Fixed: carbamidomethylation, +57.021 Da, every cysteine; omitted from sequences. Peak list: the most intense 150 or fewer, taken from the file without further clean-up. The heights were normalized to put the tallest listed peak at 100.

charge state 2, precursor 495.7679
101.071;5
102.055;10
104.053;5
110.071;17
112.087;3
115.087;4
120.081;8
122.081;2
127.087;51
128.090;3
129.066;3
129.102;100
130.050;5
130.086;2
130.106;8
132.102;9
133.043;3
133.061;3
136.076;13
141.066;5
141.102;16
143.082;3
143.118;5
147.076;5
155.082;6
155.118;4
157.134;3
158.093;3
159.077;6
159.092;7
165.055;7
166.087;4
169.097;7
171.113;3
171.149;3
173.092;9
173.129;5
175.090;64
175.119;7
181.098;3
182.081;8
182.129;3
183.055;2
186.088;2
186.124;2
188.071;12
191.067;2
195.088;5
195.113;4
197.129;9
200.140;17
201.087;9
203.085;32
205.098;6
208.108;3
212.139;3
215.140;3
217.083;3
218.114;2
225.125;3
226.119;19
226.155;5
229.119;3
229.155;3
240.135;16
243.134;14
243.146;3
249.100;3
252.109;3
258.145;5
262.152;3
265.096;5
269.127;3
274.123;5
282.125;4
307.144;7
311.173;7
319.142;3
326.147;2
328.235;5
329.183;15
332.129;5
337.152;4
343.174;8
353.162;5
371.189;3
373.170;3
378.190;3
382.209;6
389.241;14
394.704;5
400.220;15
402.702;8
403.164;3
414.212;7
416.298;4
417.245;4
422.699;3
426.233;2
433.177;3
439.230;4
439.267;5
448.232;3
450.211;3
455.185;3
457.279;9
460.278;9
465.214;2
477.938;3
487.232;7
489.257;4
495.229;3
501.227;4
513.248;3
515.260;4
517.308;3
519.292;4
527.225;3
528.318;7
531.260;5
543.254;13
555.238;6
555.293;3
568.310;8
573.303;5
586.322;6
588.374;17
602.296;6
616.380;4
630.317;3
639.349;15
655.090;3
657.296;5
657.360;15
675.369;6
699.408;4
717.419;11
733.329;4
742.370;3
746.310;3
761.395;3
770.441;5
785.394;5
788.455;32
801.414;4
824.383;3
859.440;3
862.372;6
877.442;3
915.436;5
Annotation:
175.09  a2
788.46  y7
203.09  b2
588.37  y5
400.22  internal-AEKA
329.18  internal-AEK
243.13  y2-H2O
389.24  y3
717.42  y6
102.06  imm. E
457.28  internal-EKAK
460.28  y4
132.10  y1
311.17  internal-AEK-H2O
602.30  b6
274.12  b3
328.24  internal-KAK
531.26  b5
770.44  y7-H2O
104.05  imm. M
332.13  internal-MAE
699.41  y6-H2O
403.16  b4
513.25  b5-H2O
859.44  b8
Proposed sequence: AMAEKAKEL, probability 99%
Modified residues: none
Chemical formula: C42H75N11O14S
Monoisotopic mass: 989.5216 Da
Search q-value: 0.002
From protein: Probable coatomer subunit delta (copd-1, Q09236)
Precursor neutral mass: 989.521 Da

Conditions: The sample is from Caenorhabditis elegans. Conditions of this sample: strain: syp-4::ha(ie29); gfp::cosa-1(meIs8); genotype: HA-tagged SYP-4, GFP-tagged COSA-1; material: meiotic nuclei from germline; time: young adult (48 hours after L1); medium: peptone-enriched nematode growth medium with E. coli OP50; treatment: bait: anti-HA antibody (SYP-4::HA); extract: anti-HA immunoprecipitation, in-gel digestion. Digest: chymotrypsin.